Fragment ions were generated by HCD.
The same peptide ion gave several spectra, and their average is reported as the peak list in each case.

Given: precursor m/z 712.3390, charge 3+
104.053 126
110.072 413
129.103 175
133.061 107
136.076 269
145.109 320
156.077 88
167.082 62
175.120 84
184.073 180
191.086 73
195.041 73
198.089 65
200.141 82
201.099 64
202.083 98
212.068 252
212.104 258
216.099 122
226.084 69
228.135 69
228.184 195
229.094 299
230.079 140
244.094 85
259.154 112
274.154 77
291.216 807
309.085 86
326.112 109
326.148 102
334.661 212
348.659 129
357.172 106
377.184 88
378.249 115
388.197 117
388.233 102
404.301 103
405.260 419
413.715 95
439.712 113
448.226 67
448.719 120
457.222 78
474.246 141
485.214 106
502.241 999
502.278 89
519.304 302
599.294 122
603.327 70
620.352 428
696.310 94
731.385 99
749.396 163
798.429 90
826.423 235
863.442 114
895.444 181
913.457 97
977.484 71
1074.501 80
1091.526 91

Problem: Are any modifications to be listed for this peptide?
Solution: Yes, this peptide carries an iTRAQ 4-plex tag on the N-terminus and an iTRAQ 4-plex tag on K16.

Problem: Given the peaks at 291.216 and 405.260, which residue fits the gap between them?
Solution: Here the gap is 114.044, a match for asparagine (N) with its residue mass of 114.043.

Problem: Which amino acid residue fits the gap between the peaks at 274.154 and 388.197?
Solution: The gap is 114.043, which matches asparagine (N), residue mass 114.043.

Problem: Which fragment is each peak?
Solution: y1 (291.216), y2 (405.260), y3 (519.304), y4 (620.352), y5 (749.396), y6 (863.442), y7 (977.484), y8 (1091.526), b1 (274.154), b2 (388.197), b3 (502.241), b4 (599.294), b6 (826.423), b7 (913.457), y2-17 (388.233), y3-17 (502.278), y4-17 (603.327), y5-18 (731.385), y8-17 (1074.501), b3-17 (485.214), b5-17 (696.310), b7-18 (895.444), a3 (474.246), a6 (798.429), int TN-18 (198.089), int NI-28 (200.141), int NN-28 (201.099), int NP (212.104), int TN (216.099), int NE-18 (226.084), int NI (228.135), int NN (229.094), int NE (244.094), int NNP (326.148), M immonium (104.053), cleaved tag (145.109)

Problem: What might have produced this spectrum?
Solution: (+144.10)-ENNPNISMNNNETNNK(+144.10)
Match probability: 99%

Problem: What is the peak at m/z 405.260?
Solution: The peak at m/z 405.260 is y2: the last 2 residues (NK), charge 1+.